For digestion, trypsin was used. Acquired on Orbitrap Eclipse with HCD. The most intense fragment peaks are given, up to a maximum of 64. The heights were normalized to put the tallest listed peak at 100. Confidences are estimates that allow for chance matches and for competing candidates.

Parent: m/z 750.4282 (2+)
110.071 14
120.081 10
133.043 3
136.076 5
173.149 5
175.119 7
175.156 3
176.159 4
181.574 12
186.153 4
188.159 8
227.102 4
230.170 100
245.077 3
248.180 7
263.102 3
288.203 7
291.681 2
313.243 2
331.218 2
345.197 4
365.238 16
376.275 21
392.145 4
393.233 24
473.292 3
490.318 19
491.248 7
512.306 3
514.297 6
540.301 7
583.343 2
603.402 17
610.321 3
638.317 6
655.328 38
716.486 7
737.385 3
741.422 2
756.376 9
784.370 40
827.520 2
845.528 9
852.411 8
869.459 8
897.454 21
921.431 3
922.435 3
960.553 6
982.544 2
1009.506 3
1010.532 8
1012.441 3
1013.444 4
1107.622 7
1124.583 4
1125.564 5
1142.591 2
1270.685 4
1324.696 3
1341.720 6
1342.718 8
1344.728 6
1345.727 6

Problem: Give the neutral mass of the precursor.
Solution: By the relation M = (m/z − 1.00728) × 2, M is 1498.842 Da.

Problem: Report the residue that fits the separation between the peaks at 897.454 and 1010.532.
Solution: A residue mass of 113.084, that of leucine or isoleucine (L/I), matches the observed gap of 113.078.

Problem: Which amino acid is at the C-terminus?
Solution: Lysine, i.e. K.

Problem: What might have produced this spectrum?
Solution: [TMT6plex]-YFDEILNK[TMT6plex], confident, 99%

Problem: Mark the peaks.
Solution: 230.170 tag ion | 784.370 b4 | 655.328 b3 | 393.233 b1 | 376.275 y1 | 897.454 b5 | 490.318 y2 | 603.402 y3 | 365.238 a1 | 120.081 F immonium | 756.376 a4 | 845.528 y5 | 1010.532 b6 | 869.459 a5 | 540.301 b2 | 1107.622 y7 | 716.486 y4 | 960.553 y6 | 136.076 Y immonium | 1124.583 b7 | 392.145 internal-FDE | 512.306 a2 | 473.292 y2-NH3 | 263.102 internal-FD | 245.077 internal-DE | 827.520 y5-H2O | 741.422 precursor-H2O++ | 982.544 a6
Probably mixed in: [TMT6plex]-TC[Carbamidomethyl]FVDC[Carbamidomethyl]LIEQTHPEIR [z=3] - 175.119 y1 | 288.203 y2 | 491.248 b2 | 514.297 y4 | 638.317 b3 | 737.385 b4 | 852.411 b5 | 1009.506 y8 | 1012.441 b6